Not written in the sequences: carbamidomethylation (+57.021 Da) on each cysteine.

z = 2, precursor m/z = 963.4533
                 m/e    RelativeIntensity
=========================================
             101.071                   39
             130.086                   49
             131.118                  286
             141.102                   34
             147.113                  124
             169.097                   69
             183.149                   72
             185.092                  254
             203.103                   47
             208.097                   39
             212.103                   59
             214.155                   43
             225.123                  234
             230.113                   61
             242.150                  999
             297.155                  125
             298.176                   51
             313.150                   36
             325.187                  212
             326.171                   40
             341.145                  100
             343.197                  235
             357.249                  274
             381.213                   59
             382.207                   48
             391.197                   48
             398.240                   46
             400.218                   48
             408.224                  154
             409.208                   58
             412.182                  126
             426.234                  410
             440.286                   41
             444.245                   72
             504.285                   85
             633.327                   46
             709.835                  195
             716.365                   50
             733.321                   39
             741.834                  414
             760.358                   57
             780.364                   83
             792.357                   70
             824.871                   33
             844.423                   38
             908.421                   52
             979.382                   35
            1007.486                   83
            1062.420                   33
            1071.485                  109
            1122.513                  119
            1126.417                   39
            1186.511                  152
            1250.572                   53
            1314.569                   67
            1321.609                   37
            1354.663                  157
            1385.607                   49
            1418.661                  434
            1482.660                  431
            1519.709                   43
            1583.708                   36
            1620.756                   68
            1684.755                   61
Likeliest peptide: LQTTPAQDYQM[+15.9949]EM[+15.9949]PIK, 99%
Modified residues: oxidation on M11 and oxidation on M13
Chemical formula: C82H132N20O29S2
Theoretical neutral mass: 1924.8911 Da
Intensity explained: 83%
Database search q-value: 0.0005
Neutral mass: 1924.892 Da
Peak labels: Q immonium = 101.071, y1-17 = 130.086, internal-PA-28 = 141.102, y1 = 147.113, internal-PA = 169.097, internal-TT-18 = 185.092, internal-TT = 203.103, internal-QT-18 = 212.103, a2 = 214.155, b2-17 = 225.123, internal-QT = 230.113, b2 = 242.150, internal-PAQ = 297.155, b3-18 = 325.187, b3-17 = 326.171, b3 = 343.197, y3 = 357.249, internal-PAQD = 412.182, b4-18 = 426.234, y4-64 = 440.286, b4 = 444.245, y4 = 504.285, y5 = 633.327, y12-64^2 = 709.835, y6-64 = 716.365, y12-17^2 = 733.321, y12^2 = 741.834, y13-64^2 = 760.358, y6 = 780.364, y13^2 = 792.357, y7-64 = 844.423, y7 = 908.421, y8-64 = 1007.486, y8 = 1071.485, y9-64 = 1122.513, y9 = 1186.511, y10-64 = 1250.572, y10 = 1314.569, y11-64 = 1321.609, y11 = 1385.607, y12-64 = 1418.661, y12 = 1482.660, y13-64 = 1519.709, y13 = 1583.708, y14-64 = 1620.756, y14 = 1684.755

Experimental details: Sample organism: Legionella pneumophila. Enzymatic digestion was performed using trypsin. Data were collected with HCD fragmentation on Q Exactive.